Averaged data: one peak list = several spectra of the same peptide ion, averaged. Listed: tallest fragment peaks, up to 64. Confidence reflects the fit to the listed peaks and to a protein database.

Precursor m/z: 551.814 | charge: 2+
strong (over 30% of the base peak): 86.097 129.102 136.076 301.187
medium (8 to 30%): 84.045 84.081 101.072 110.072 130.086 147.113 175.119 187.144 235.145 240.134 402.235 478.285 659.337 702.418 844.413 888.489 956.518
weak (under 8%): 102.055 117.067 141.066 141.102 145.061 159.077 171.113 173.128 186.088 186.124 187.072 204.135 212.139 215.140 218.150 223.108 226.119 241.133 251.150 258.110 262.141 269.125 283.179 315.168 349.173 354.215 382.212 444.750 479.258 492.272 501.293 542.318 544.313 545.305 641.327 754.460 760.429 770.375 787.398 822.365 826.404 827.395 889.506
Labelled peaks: y1 +K at 147.113; y2 +D at 262.141; y3 +S at 349.173; y7 at 760.429; y8 +Q at 888.489; y8(2+) at 444.750; y9(2+) +L at 501.293; b2 +TL at 215.140; b7 at 754.460; b9 +SD at 956.518; y1-H2O at 129.102; y1-NH3 at 130.086; b4-H2O at 382.212; a2 at 187.144; immonium Q-NH3 at 84.045; immonium K-NH3 at 84.081; immonium L/I at 86.097; immonium Q at 101.072; y8 M+1 at 889.506
Ranking: {"TLQGRVVSDK": "secure, 99%"}
Modifications: none; Formula: C46H83N15O16; Calculated monoisotopic mass: 1101.6142 Da; Bonds covered: 6 of 9; Source protein: Small ribosomal subunit protein uS17 (rpsQ, P0AG63); Residues: 7-16; Organism: Escherichia coli; Residues the ladder does not order: G4-V7

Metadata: Organism of origin: Escherichia coli. Which fragmentation method? HCD.